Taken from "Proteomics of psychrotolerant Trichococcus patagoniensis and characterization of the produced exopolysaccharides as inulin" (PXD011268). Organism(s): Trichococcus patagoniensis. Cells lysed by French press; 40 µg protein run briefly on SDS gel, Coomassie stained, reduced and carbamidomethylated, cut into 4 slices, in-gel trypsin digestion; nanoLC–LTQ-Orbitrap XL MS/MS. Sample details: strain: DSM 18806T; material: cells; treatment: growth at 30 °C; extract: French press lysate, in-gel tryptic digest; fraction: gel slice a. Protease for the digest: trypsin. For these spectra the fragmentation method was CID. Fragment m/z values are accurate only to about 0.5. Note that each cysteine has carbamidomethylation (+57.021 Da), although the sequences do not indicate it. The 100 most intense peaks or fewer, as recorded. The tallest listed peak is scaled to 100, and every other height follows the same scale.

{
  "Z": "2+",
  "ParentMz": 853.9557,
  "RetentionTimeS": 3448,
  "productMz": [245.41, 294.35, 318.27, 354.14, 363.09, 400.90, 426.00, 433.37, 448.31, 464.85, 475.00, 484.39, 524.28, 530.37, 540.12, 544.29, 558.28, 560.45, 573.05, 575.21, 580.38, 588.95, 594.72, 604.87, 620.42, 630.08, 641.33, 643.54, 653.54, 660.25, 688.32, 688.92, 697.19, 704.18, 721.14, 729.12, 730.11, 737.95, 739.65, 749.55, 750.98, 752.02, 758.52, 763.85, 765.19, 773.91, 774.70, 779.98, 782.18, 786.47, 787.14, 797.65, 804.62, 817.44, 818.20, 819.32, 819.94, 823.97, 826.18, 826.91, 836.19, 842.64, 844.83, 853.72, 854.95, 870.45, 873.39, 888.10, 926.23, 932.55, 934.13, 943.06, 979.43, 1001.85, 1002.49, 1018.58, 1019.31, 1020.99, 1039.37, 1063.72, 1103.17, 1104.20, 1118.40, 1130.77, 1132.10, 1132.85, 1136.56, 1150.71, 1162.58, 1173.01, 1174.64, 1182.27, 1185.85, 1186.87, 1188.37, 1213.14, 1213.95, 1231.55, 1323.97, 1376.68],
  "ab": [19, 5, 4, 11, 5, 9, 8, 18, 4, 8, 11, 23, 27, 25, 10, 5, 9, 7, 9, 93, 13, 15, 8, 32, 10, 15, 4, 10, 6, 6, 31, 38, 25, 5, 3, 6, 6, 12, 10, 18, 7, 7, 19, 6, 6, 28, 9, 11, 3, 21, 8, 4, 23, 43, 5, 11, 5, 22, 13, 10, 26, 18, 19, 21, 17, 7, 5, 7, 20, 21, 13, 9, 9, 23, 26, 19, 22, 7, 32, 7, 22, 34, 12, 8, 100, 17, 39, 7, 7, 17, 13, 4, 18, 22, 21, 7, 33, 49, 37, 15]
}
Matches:
  FNDVIDALMIPFGVR, 99%
Molecular formula: C79H123N19O21S
Theoretical neutral mass: 1705.8862 Da
Intensity explained: 17%
Bond coverage: 8 of 14
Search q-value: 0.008
Organism: Trichococcus patagoniensis
Order not fixed by the main ion series: F1-V4, P11-F12, G13-R15
Peak identities: 575.21 y5, 688.32 y6, 704.18 b6, 819.32 y7, 844.83 p-H2O²⁺, 870.45 b8-H2O, 932.55 y8, 1019.31 b9, 1118.40 y10, 1231.55 y11, 1376.68 b12